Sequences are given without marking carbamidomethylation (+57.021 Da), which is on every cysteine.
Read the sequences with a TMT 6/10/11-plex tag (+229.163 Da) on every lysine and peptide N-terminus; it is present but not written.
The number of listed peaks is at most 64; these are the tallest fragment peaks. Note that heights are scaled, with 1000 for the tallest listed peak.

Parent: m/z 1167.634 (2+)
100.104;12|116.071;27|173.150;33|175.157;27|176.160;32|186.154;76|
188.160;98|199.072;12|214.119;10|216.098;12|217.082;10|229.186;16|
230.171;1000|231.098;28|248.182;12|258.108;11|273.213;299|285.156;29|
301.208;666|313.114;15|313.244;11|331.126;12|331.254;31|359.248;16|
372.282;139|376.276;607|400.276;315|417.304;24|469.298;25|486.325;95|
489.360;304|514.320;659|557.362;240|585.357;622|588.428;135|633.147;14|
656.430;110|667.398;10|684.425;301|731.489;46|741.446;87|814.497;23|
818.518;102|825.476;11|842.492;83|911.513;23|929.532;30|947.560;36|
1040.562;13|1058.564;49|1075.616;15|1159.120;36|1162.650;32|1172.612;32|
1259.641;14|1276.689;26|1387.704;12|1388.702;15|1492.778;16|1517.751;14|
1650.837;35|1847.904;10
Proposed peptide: AVNAVGTSENSQESE(+14.02)VIK
Confidence: 90%
Molecular formula: C93[13C]8H170N24[15N]2O36 | Backbone bonds with an ion: 17 of 17 | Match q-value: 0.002 | Protein match: Myomesin 2 (Myom2, Q14BI5) | Protein positions: 686-703 | Observed mass: 2333.253 Da
Peak assignments:
199.072  internal-SE-18
214.119  internal-VN
216.098  internal-SQ
217.082  internal-SE
230.171  cleaved tag
231.098  internal-SE(+14.02)
258.108  internal-QE
273.213  a1
285.156  internal-VNA
301.208  b1
313.114  internal-SEN-18
331.126  internal-SEN
359.248  y1-17
372.282  a2
376.276  y1
400.276  b2
486.325  a3
489.360  y2
514.320  b3
557.362  a4
585.357  b4
588.428  y3
656.430  a5
667.398  b5-17
684.425  b5
731.489  y4
741.446  b6
814.497  a7
818.518  y5
842.492  b7
911.513  b8-18
929.532  b8
947.560  y6
1040.562  b9-18
1058.564  b9
1075.616  y7
1159.120  p-17(2+)
1162.650  y8
1172.612  b10
1259.641  b11
1276.689  y9
1387.704  b12
1388.702  y10-17
1492.778  y11
1650.837  y13

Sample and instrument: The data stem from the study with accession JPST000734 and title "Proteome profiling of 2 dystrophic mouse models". Species sampled: Mus musculus. The sample: strain: C57BL/6 background; material: tibialis anterior muscle; health: mixed: healthy and Duchenne muscular dystrophy models; time: 16 weeks of age; multiplexed genotypes: wild type, mdx, mdx52 (3 mice each); fraction: IEF fraction 53. The proteins underwent trypsin digestion. Fragmentation by HCD; spectra measured on Q Exactive.